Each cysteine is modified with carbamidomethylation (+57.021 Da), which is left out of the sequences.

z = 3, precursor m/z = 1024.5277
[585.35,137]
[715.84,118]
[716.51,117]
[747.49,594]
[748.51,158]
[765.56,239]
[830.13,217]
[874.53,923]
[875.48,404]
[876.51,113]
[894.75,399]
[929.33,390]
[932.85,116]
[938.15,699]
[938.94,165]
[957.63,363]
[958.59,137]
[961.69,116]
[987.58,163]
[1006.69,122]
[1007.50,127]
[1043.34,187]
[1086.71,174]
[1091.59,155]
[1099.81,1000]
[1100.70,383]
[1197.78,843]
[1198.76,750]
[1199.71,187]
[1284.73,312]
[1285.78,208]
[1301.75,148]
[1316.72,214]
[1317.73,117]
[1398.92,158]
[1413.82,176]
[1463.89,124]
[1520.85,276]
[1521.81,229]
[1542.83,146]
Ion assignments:
b21++	1099.81
y8	874.53
y11	1197.78
b18++	938.15
y8 13C	875.48
b17++	894.75
y10	1100.70
y12	1284.73
b15++	765.56
b16++	830.13
y12 13C	1285.78
b20++	1043.34
y13	1413.82
y9	987.58
b13	1301.75
y14	1542.83
b14++	715.84
y27+++	932.85
Assignment: LYSAGGKPVFSHGEVEESPLLPTGPEVFK, probability 90%
Modified residues: none | Elemental formula: C142H215N33O43 | Calculated mass: 3070.5652 Da | Cleavages seen: 10 of 28 | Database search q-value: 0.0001 | Protein match: Cupin type-2 domain-containing protein (CHLRE_06g290000v5, A0A2K3DQ72) | Taxon: Chlamydomonas reinhardtii | Precursor neutral mass: 3070.561 Da

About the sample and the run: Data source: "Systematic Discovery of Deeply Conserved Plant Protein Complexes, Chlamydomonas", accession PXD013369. Species sampled: Chlamydomonas reinhardtii. Experimental condition: run type: fraction series; material: whole cells; fraction: 50. The protein sample was treated with trypsin for digestion. Tandem mass spectra were obtained by CID. MS2 resolution: low (0.5 m/z tolerance).